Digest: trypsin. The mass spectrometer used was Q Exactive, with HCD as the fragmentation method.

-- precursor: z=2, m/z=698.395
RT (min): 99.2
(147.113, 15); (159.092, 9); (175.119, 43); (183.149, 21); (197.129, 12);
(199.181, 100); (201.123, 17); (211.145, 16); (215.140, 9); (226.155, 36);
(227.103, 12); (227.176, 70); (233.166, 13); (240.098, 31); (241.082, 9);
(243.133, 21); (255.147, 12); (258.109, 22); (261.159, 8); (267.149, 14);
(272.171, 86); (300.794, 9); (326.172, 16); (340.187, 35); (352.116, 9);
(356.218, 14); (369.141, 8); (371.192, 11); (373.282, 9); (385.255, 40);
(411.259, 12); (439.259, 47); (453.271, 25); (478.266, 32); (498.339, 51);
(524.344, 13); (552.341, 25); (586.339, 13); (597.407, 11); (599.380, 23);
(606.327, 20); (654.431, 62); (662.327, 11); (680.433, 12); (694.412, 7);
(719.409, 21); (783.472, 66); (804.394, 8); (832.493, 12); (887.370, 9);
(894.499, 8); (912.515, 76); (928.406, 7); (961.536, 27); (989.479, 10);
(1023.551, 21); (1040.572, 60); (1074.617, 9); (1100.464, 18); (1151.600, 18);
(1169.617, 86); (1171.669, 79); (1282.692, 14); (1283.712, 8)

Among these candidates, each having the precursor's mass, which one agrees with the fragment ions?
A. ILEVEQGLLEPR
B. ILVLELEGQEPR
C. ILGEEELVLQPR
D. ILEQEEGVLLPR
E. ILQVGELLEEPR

Choice D, ILEQEEGVLLPR.

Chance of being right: 99%
Peak labels: 175.119 y1; 183.149 internal LP-CO; 199.181 a2; 211.145 internal LP; 215.140 internal LE-CO; 227.176 b2; 240.098 internal EQ-H2O; 243.133 internal LE; 255.147 y2-NH3; 258.109 internal EQ; 272.171 y2; 356.218 b3; 371.192 internal LEQ; 385.255 y3; 498.339 y4; 597.407 y5; 654.431 y6; 783.472 y7; 894.499 y8-H2O; 912.515 y8; 1023.551 y9-NH3; 1040.572 y9; 1151.600 y10-H2O; 1169.617 y10; 1282.692 y11